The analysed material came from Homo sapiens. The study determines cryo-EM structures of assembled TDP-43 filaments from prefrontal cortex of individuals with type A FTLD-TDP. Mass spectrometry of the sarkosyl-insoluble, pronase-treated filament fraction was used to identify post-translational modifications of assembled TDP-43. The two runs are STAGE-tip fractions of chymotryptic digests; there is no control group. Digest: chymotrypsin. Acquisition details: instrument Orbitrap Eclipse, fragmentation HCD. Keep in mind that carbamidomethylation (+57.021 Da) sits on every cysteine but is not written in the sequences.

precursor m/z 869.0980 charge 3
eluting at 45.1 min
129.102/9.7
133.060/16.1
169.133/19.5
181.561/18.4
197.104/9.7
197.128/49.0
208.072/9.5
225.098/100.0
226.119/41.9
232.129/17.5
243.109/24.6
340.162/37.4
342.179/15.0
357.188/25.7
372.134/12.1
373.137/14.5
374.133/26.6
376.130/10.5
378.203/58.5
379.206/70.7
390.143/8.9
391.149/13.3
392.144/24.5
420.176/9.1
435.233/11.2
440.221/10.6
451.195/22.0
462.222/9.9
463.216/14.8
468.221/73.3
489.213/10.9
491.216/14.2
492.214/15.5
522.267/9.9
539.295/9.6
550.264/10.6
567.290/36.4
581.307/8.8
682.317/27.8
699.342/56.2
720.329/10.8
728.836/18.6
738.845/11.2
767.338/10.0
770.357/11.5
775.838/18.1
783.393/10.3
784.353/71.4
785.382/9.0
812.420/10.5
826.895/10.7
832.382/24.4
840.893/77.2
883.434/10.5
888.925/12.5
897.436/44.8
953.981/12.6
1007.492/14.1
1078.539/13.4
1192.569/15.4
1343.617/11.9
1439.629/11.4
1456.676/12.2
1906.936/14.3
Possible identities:
#1 SHPIKNTNDANSCQIIIPQNQVN | 99%
Molecular formula: C108H177N35O38S
Calculated monoisotopic mass: 2604.2714 Da
Backbone bonds with an ion: 12 of 22
Neutral mass: 2604.272 Da
Specificity: one end was not made by the enzyme
Identified fragments: 225.098 b2, 840.893 b15++, 468.221 int PQNQ, 784.353 b14++, 699.342 y6, 897.436 b16++, 226.119 int PQ, 340.162 int PQN, 567.290 int PQNQV, 682.317 y6-NH3, 243.109 int QN, 832.382 b15-NH3++, 775.838 b14-NH3++, 232.129 y2, 133.060 y1, 1192.569 b11, 342.179 y3-H2O, 1906.936 b17, 1007.492 b9, 1078.539 b10, 953.981 b17++, 888.925 b16-NH3++, 1439.629 b13, 435.233 b4, 489.213 int SCQI, 720.329 b13++, 376.130 int SCQ, 812.420 y7, 197.104 a2